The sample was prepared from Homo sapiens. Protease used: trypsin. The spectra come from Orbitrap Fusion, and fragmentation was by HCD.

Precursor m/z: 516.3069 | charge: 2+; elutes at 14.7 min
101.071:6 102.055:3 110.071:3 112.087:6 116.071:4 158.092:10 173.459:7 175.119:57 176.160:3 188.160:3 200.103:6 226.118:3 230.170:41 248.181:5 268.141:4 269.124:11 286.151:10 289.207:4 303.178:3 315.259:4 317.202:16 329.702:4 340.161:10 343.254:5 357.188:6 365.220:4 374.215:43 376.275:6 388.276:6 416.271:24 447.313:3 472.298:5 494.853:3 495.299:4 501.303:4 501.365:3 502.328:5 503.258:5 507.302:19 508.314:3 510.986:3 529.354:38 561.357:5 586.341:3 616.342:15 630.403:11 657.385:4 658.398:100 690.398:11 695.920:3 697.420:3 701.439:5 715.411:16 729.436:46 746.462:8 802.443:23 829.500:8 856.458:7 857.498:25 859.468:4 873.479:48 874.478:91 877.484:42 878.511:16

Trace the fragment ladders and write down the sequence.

A precursor at m/z 516.3069 with charge 2+ means a neutral mass of 1030.599 Da.

In the y series, reading runs from the C-terminus and begins at water plus a proton (19.018):
y1 175.119: +156.101 = R
y2 303.178: +128.059 = Q
y3 374.215: +71.037 = A
y4 503.258: +129.043 = E
y5 616.342: +113.084 = L/I
y6 715.411: +99.069 = V
How far from the last y ion to MH+? 316.20 = S with the terminal +229.16

b ions read from the N-terminal end; the starting point is a proton (1.007):
b1 317.202: +316.195 = S with the terminal +229.16
b2 416.271: +99.069 = V
b3 529.354: +113.083 = L/I
b4 658.398: +129.044 = E
b5 729.436: +71.038 = A
b6 857.498: +128.062 = Q
Remainder from the last b ion to MH+ minus water: 156.10 = R

Result: (+229.16)-SVLEAQR, 1030.597 Da (calculated). The mass differences alone cannot distinguish L from I.

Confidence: confident
Marked peaks: {"101.071": "Imm-Q", "102.055": "Imm-E", "112.087": "Imm-R-17", "158.092": "y1-17", "175.119": "y1", "200.103": "int. AQ", "230.170": "intact tag", "286.151": "y2-17", "289.207": "a1", "303.178": "y2", "317.202": "b1", "357.188": "y3-17", "374.215": "y3", "388.276": "a2", "416.271": "b2", "501.365": "a3", "503.258": "y4", "507.302": "precursor-18^2", "529.354": "b3", "616.342": "y5", "630.403": "a4", "658.398": "b4", "701.439": "a5", "715.411": "y6", "729.436": "b5", "829.500": "a6", "857.498": "b6"}